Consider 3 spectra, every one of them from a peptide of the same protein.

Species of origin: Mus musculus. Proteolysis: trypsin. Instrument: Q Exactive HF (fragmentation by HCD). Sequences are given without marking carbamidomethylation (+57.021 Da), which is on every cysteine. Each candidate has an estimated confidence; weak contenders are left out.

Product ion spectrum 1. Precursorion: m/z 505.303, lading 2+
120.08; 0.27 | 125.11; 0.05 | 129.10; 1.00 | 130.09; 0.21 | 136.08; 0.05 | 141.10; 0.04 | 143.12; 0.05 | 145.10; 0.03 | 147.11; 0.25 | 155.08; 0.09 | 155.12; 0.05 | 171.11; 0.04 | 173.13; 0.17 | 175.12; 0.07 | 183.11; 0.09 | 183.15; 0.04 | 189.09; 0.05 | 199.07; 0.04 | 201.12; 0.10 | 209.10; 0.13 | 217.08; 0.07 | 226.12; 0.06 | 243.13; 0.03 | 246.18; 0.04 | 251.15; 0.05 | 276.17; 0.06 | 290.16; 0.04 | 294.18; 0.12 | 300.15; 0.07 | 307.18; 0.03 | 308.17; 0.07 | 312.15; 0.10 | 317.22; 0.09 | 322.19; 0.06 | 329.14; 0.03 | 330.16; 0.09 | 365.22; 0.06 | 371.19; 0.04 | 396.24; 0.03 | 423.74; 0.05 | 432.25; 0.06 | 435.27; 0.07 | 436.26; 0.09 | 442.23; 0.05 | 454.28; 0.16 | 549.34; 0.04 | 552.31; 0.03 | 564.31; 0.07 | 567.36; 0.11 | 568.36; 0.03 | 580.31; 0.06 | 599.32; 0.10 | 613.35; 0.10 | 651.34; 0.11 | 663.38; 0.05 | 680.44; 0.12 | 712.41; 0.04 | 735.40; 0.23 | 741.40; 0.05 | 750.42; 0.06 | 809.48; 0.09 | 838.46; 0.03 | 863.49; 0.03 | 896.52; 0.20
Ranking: {"LSELLHAVK": "firm"}
Assignments:
120.08; 0.27 = n/a | 125.11; 0.05 = n/a | 129.10; 1.00 = y1-H2O | 130.09; 0.21 = y1-NH3 | 136.08; 0.05 = n/a | 141.10; 0.04 = n/a | 143.12; 0.05 = n/a | 145.10; 0.03 = n/a | 147.11; 0.25 = y1 | 155.08; 0.09 = n/a | 155.12; 0.05 = n/a | 171.11; 0.04 = n/a | 173.13; 0.17 = a2 | 175.12; 0.07 = n/a | 183.11; 0.09 = b2-H2O | 183.15; 0.04 = n/a | 189.09; 0.05 = n/a | 199.07; 0.04 = n/a | 201.12; 0.10 = b2 | 209.10; 0.13 = n/a | 217.08; 0.07 = n/a | 226.12; 0.06 = n/a | 243.13; 0.03 = n/a | 246.18; 0.04 = y2 | 251.15; 0.05 = n/a | 276.17; 0.06 = n/a | 290.16; 0.04 = n/a | 294.18; 0.12 = n/a | 300.15; 0.07 = n/a | 307.18; 0.03 = n/a | 308.17; 0.07 = int. HAV | 312.15; 0.10 = b3-H2O | 317.22; 0.09 = y3 | 322.19; 0.06 = int. LHA | 329.14; 0.03 = n/a | 330.16; 0.09 = b3 | 365.22; 0.06 = n/a | 371.19; 0.04 = n/a | 396.24; 0.03 = y7-H2O++ | 423.74; 0.05 = n/a | 432.25; 0.06 = b8++ | 435.27; 0.07 = int. LLHA | 436.26; 0.09 = n/a | 442.23; 0.05 = n/a | 454.28; 0.16 = y4 | 549.34; 0.04 = n/a | 552.31; 0.03 = n/a | 564.31; 0.07 = n/a | 567.36; 0.11 = y5 | 568.36; 0.03 = n/a | 580.31; 0.06 = n/a | 599.32; 0.10 = n/a | 613.35; 0.10 = n/a | 651.34; 0.11 = n/a | 663.38; 0.05 = n/a | 680.44; 0.12 = y6 | 712.41; 0.04 = n/a | 735.40; 0.23 = n/a | 741.40; 0.05 = n/a | 750.42; 0.06 = n/a | 809.48; 0.09 = y7 | 838.46; 0.03 = n/a | 863.49; 0.03 = b8 | 896.52; 0.20 = y8
Probable second peptide in the scan: FKGEIAAFK [z=2] - b2 276.17, y2 294.18, y3 365.22, y4 436.26, y5 549.34, y7 735.40

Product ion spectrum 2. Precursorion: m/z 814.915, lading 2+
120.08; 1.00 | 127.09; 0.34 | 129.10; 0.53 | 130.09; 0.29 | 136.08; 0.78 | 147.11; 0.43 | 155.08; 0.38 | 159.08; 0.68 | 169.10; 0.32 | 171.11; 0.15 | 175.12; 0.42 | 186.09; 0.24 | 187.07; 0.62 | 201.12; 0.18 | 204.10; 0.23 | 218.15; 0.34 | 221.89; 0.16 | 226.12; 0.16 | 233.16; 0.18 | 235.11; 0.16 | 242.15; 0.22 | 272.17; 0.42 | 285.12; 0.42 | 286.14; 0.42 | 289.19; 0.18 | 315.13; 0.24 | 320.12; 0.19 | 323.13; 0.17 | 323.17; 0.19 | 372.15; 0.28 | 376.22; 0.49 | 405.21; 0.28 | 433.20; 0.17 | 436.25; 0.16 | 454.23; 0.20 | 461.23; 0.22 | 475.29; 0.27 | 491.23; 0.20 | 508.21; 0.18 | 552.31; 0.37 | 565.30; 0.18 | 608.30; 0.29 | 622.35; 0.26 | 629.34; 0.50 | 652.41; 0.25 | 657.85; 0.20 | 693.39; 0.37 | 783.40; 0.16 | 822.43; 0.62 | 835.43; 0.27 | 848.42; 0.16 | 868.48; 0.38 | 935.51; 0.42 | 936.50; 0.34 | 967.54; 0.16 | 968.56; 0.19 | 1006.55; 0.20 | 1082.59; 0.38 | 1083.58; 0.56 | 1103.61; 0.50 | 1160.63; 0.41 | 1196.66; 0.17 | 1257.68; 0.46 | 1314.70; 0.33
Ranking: {"DAQGPGPALEAFVSAAK": "firm"}
Assignments:
120.08; 1.00 = immonium F | 127.09; 0.34 = int. GP-CO | 129.10; 0.53 = y1-H2O | 130.09; 0.29 = y1-NH3 | 136.08; 0.78 = n/a | 147.11; 0.43 = y1 | 155.08; 0.38 = int. GP | 159.08; 0.68 = a2 | 169.10; 0.32 = int. PA | 171.11; 0.15 = n/a | 175.12; 0.42 = n/a | 186.09; 0.24 = int. QG | 187.07; 0.62 = b2 | 201.12; 0.18 = y2-NH3 | 204.10; 0.23 = n/a | 218.15; 0.34 = y2 | 221.89; 0.16 = n/a | 226.12; 0.16 = int. GPA | 233.16; 0.18 = n/a | 235.11; 0.16 = n/a | 242.15; 0.22 = n/a | 272.17; 0.42 = n/a | 285.12; 0.42 = n/a | 286.14; 0.42 = n/a | 289.19; 0.18 = y3 | 315.13; 0.24 = b3 | 320.12; 0.19 = n/a | 323.13; 0.17 = n/a | 323.17; 0.19 = int. PGPA | 372.15; 0.28 = b4 | 376.22; 0.49 = y4 | 405.21; 0.28 = int. AFVS | 433.20; 0.17 = n/a | 436.25; 0.16 = int. PGPAL | 454.23; 0.20 = n/a | 461.23; 0.22 = n/a | 475.29; 0.27 = y5 | 491.23; 0.20 = n/a | 508.21; 0.18 = b6-H2O | 552.31; 0.37 = y11++ | 565.30; 0.18 = int. PGPALE | 608.30; 0.29 = n/a | 622.35; 0.26 = y6 | 629.34; 0.50 = y13++ | 652.41; 0.25 = n/a | 657.85; 0.20 = y14++ | 693.39; 0.37 = y7 | 783.40; 0.16 = n/a | 822.43; 0.62 = y8 | 835.43; 0.27 = n/a | 848.42; 0.16 = n/a | 868.48; 0.38 = n/a | 935.51; 0.42 = y9 | 936.50; 0.34 = n/a | 967.54; 0.16 = n/a | 968.56; 0.19 = n/a | 1006.55; 0.20 = y10 | 1082.59; 0.38 = n/a | 1083.58; 0.56 = n/a | 1103.61; 0.50 = y11 | 1160.63; 0.41 = y12 | 1196.66; 0.17 = n/a | 1257.68; 0.46 = y13 | 1314.70; 0.33 = y14

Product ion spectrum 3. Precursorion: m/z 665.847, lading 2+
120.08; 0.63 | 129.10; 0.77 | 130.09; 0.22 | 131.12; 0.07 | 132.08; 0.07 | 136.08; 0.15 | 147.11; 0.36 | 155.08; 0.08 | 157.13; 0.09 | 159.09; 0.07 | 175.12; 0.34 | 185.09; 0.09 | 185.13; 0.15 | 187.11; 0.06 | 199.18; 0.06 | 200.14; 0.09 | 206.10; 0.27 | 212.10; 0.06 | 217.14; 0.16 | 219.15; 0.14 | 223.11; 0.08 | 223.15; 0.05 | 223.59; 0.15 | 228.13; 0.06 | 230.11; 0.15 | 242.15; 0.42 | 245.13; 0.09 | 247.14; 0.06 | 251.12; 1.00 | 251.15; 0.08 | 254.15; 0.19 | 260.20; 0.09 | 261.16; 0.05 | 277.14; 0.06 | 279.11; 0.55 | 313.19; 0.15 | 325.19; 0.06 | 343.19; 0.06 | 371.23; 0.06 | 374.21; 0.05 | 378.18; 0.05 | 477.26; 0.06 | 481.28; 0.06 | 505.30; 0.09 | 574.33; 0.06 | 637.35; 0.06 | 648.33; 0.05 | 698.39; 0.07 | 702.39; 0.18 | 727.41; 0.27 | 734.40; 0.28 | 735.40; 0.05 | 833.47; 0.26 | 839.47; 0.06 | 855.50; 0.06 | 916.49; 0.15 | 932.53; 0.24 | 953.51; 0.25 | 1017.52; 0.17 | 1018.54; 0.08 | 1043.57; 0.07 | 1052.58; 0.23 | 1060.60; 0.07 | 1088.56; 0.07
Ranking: {"MFVNSNHLQLK": "firm"}
Assignments:
120.08; 0.63 = immonium F | 129.10; 0.77 = y1-H2O | 130.09; 0.22 = y1-NH3 | 131.12; 0.07 = n/a | 132.08; 0.07 = n/a | 136.08; 0.15 = n/a | 147.11; 0.36 = y1 | 155.08; 0.08 = n/a | 157.13; 0.09 = n/a | 159.09; 0.07 = n/a | 175.12; 0.34 = n/a | 185.09; 0.09 = n/a | 185.13; 0.15 = n/a | 187.11; 0.06 = n/a | 199.18; 0.06 = n/a | 200.14; 0.09 = n/a | 206.10; 0.27 = n/a | 212.10; 0.06 = n/a | 217.14; 0.16 = n/a | 219.15; 0.14 = n/a | 223.11; 0.08 = n/a | 223.15; 0.05 = n/a | 223.59; 0.15 = n/a | 228.13; 0.06 = n/a | 230.11; 0.15 = n/a | 242.15; 0.42 = n/a | 245.13; 0.09 = n/a | 247.14; 0.06 = n/a | 251.12; 1.00 = a2 | 251.15; 0.08 = n/a | 254.15; 0.19 = n/a | 260.20; 0.09 = y2 | 261.16; 0.05 = n/a | 277.14; 0.06 = n/a | 279.11; 0.55 = b2 | 313.19; 0.15 = n/a | 325.19; 0.06 = n/a | 343.19; 0.06 = n/a | 371.23; 0.06 = y3-NH3 | 374.21; 0.05 = n/a | 378.18; 0.05 = b3 | 477.26; 0.06 = y8++ | 481.28; 0.06 = n/a | 505.30; 0.09 = n/a | 574.33; 0.06 = n/a | 637.35; 0.06 = n/a | 648.33; 0.05 = n/a | 698.39; 0.07 = n/a | 702.39; 0.18 = n/a | 727.41; 0.27 = n/a | 734.40; 0.28 = n/a | 735.40; 0.05 = n/a | 833.47; 0.26 = n/a | 839.47; 0.06 = y7 | 855.50; 0.06 = n/a | 916.49; 0.15 = n/a | 932.53; 0.24 = n/a | 953.51; 0.25 = y8 | 1017.52; 0.17 = n/a | 1018.54; 0.08 = n/a | 1043.57; 0.07 = n/a | 1052.58; 0.23 = y9 | 1060.60; 0.07 = n/a | 1088.56; 0.07 = n/a
Probable second peptide in the scan: GTIQVVTQGTSLK [z=2] - y7 734.40, y8 833.47, y9 932.53, y10 1060.60

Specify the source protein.
Nucleolar pre-ribosomal-associated protein 1 (Urb1, Q571H0).